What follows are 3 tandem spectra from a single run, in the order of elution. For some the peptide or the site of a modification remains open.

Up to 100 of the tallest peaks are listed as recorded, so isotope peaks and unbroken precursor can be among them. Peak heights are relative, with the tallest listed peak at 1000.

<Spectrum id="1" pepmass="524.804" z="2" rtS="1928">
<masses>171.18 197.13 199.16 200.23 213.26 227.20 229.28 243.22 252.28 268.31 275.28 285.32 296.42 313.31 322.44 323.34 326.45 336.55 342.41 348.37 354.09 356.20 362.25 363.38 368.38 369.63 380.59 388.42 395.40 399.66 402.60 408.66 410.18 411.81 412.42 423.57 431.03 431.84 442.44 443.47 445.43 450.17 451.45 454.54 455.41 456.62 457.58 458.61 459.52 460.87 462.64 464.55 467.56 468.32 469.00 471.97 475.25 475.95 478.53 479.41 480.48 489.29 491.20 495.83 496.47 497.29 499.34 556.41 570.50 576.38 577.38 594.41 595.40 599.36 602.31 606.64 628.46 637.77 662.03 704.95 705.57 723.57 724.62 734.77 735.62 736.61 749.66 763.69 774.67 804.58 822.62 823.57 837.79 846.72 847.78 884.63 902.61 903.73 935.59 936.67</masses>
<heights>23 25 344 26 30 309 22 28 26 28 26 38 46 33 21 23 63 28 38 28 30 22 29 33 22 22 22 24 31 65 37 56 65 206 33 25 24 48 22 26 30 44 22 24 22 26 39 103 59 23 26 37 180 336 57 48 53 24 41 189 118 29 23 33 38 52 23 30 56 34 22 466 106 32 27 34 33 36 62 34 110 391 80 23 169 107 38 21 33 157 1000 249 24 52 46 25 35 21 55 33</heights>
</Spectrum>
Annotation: y2 (275.28), y4 (479.41), y5 (594.41), y6 (723.57), y7 (822.62), y7^2 (411.81), y8^2 (468.32), b2 (227.20), b3 (326.45), b5 (570.50), b8 (902.61), y6-H2O (705.57), y7-H2O (804.58), b8-H2O (884.63), a2 (199.16), y5+i (595.40), y6+i (724.62), y7+i (823.57), b8+i (903.73)
Candidate peptides:
1. ILVEN[Deamidated]GFKK (firm)
Share of listed intensity explained: 56%; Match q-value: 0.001; Neutral mass: 1047.593 Da

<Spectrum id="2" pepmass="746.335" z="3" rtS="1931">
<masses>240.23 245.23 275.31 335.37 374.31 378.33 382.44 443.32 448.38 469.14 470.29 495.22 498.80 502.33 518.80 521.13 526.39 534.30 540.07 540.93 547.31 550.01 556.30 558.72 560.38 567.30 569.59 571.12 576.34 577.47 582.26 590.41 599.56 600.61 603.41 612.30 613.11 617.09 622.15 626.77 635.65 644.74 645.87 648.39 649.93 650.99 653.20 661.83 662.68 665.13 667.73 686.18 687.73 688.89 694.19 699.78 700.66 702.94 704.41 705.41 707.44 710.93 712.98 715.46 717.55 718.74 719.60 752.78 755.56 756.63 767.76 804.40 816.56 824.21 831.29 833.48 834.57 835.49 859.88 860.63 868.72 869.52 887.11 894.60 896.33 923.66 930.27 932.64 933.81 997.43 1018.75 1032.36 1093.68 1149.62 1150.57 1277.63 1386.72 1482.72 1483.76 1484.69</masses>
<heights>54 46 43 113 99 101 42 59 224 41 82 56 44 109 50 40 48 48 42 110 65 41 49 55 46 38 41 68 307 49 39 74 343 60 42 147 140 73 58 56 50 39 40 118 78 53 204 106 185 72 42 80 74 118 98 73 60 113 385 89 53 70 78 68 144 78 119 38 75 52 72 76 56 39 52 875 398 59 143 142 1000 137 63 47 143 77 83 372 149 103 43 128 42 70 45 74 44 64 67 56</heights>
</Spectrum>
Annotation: y2 (335.37), y3 (448.38), y4 (576.34), y5 (704.41), y6 (833.48), y11^2 (649.93), y13 (1482.72), y15^2 (868.72), y17^2 (997.43), b2 (245.23), b3 (374.31), b4 (502.33), b5 (599.56), b6 (755.56), b6^2 (378.33), b8^2 (470.29), b12^2 (653.20), b13^2 (702.94), b18^2 (1032.36), y10-H2O^2 (612.30), y7 or y16^2 (932.64), y4+i (577.47), b5+i (600.61), y5+i (705.41), y6+i (834.57), y13+i (1483.76)
Candidate peptides:
1. DEEKPRPSGTGC[Trioxidation]VEQQIC[Carbamidomethyl]R (good)
Share of listed intensity explained: 52%; Neutral mass: 2235.983 Da

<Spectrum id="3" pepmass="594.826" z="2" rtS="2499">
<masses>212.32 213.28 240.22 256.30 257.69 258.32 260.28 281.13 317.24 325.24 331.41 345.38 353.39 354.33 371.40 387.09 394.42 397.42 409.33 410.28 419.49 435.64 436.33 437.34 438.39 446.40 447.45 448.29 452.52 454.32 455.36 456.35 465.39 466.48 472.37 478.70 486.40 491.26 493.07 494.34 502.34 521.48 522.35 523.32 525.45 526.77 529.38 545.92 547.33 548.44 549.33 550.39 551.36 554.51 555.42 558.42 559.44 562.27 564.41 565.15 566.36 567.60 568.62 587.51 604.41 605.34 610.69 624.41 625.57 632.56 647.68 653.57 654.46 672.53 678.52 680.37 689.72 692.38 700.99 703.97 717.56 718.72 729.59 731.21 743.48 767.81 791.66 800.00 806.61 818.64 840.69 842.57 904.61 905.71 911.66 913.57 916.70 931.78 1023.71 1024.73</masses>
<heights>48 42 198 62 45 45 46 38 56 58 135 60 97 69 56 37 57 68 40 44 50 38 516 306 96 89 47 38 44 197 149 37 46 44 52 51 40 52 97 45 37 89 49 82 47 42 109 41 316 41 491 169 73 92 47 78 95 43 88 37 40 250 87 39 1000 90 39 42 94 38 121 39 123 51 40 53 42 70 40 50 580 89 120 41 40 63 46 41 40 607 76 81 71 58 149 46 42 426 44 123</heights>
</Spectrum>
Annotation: y2 (260.28), y3 (331.41), y4 (446.40), y5 (547.33), y6 (604.41), y7 (717.56), y8 (818.64), y9 (931.78), b2 (258.32), b3 (371.40), b4 (472.37), b7 (743.48), y5-H2O (529.38), y10-H2O^2 (521.48), b2-H2O (240.22), b3-H2O (353.39), b4-H2O (454.32), b6-H2O (624.41), b9-H2O (911.66), b10-H2O (1024.73), y5+i (548.44), y6+i (605.34), y7+i (718.72)
Candidate peptides:
1. Q[Deamidated]QLTLGTDAIK (fair)
2. QQ[Deamidated]LTLGTDAIK (speculative)
Too few site-determining ions to place the modification firmly.
Neutral mass: 1187.637 Da

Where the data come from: The sample under study is from Drosophila melanogaster. Conditions of this sample: strain: S2; material: cells, immunoprecipitated gel band. Digestion enzyme: trypsin. Tandem mass spectra were obtained on LTQ Orbitrap Elite by means of CID fragmentation. Expect fragment mass errors of up to 0.5 m/z.